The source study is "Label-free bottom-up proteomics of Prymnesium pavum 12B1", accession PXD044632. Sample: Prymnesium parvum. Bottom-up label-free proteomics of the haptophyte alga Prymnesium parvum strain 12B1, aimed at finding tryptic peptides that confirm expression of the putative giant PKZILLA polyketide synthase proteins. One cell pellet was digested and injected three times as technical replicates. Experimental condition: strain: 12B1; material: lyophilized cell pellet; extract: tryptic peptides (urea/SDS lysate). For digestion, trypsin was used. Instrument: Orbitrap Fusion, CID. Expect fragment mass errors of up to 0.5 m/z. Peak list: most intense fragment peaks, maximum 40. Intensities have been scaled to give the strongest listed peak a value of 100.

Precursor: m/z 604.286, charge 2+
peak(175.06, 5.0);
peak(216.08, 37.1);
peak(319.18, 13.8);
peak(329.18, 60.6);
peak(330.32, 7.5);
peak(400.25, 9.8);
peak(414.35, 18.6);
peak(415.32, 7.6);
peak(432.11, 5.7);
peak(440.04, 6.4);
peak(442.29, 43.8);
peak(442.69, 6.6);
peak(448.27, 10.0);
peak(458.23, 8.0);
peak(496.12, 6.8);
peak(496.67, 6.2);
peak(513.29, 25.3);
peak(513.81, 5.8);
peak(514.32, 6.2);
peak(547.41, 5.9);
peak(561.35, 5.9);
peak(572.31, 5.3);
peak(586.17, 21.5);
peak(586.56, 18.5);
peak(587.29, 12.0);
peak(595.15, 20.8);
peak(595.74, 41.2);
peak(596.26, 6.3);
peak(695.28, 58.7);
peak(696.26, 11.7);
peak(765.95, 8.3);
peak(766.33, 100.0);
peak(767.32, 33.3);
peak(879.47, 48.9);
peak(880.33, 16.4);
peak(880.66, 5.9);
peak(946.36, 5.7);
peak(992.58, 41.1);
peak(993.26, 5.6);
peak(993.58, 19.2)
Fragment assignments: 175.06 (y1 +R) | 319.18 (y3 +GS) | 448.27 (y4 +E) | 695.28 (y6 +SC[Carbamidomethyl]) | 766.33 (y7 +A) | 879.47 (y8 +I) | 992.58 (y9 +L) | 496.67 (y9^2) | 216.08 (b2 +SQ) | 329.18 (b3 +L) | 442.29 (b4 +I) | 513.29 (b5 +A) | 946.36 (b9) | 414.35 (a4) | 572.31 (a6) | 595.15 (precursor-H2O^2) | 696.26 (y6 iso1) | 767.32 (y7 iso1) | 880.33 (y8 iso1)
Top candidate: SQLIASC[Carbamidomethyl]EGSR, 99%
Modified residues: carbamidomethylation on C7; Formula: C47H82N16O19S; Monoisotopic mass: 1206.5663 Da; Share of listed intensity explained: 72%; Cleavages seen: 8 of 10; Source protein: Plastid lipid-associated protein/fibrillin conserved domain-containing protein (AB1Y20_011957, A0AB34IQE1); Order not fixed by the main ion series: S1-Q2, S6-C7